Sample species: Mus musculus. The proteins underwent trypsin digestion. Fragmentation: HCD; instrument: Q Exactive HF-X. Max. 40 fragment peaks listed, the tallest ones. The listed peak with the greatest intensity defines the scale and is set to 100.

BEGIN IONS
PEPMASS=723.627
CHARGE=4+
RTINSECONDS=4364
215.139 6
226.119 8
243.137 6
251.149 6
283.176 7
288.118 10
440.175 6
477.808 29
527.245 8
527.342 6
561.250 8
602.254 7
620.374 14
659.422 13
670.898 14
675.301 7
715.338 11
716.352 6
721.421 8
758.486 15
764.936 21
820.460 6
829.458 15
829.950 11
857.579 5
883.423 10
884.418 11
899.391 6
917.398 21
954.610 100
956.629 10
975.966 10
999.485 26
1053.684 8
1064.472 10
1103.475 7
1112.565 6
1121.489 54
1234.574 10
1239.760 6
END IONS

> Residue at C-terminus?
Lysine, symbol K.

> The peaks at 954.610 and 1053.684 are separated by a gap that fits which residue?
A difference of 99.074 is observed; it matches valine (V), residue mass 99.068.

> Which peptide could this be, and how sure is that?
TFSHELSDFGLESTTGEVPVVAIRTAK (confidence 99%)

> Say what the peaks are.
* 288.118 = int TGE
* 477.808 = y9 2+
* 527.342 = y10 2+
* 561.250 = b10 2+
* 602.254 = b5
* 620.374 = y12 2+
* 659.422 = y6
* 670.898 = y13 2+
* 715.338 = b6
* 721.421 = y14 2+
* 758.486 = y7
* 764.936 = y15 2+
* 820.460 = y16-H2O 2+
* 829.458 = y16 2+
* 899.391 = b8-H2O
* 917.398 = b8
* 954.610 = y9
* 1053.684 = y10
* 1064.472 = b9
* 1103.475 = b10-H2O
* 1121.489 = b10
* 1234.574 = b11

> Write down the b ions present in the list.
b5, b6, b8, b9, b10 and b11.